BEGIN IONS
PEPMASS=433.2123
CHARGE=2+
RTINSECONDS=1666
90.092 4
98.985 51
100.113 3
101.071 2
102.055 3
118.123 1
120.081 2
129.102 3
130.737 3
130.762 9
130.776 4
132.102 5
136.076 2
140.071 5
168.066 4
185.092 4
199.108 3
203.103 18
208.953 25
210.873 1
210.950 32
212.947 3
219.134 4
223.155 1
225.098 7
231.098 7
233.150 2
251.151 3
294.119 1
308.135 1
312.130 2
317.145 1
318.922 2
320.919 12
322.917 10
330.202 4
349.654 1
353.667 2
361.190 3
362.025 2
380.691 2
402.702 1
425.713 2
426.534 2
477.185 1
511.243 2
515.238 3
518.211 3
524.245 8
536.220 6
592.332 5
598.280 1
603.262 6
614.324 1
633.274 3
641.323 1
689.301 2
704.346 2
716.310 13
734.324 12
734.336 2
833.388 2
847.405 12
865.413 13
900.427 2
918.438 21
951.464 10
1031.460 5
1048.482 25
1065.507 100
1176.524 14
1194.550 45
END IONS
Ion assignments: 132.102 -> y1+, 233.150 -> y2+, 330.202 -> y3+, 641.323 -> y6+, 225.098 -> b2+, 312.130 -> b3+, 536.220 -> b5+, 633.274 -> b6+, 317.145 -> b6++, 734.324 -> b7+, 380.691 -> y7-H2O++, 294.119 -> b3-H2O+, 518.211 -> b5-H2O+, 308.135 -> b6-H2O++, 716.310 -> b7-H2O+, 865.413 -> prec+
Matches: {"SHSHSPTL": "probable"}
Modified residues: none; Molecular formula: C36H56N12O13; Theoretical neutral mass: 864.4090 Da; Intensity explained: 13%; Bond coverage: 5 of 7; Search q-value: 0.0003; Observed mass: 864.410 Da; Stretches of unproven order: S1-H2, H4-S5

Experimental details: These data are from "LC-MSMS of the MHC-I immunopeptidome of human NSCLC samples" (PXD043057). Sample species: Homo sapiens. Sample conditions: material: lung tumor tissue; clinical group: non-small cell lung carcinoma; extract: MHC class I immunoprecipitation (W6/32), eluted peptides. These peptides were analyzed without prior protease digestion. For these measurements the instrument was orbitrap.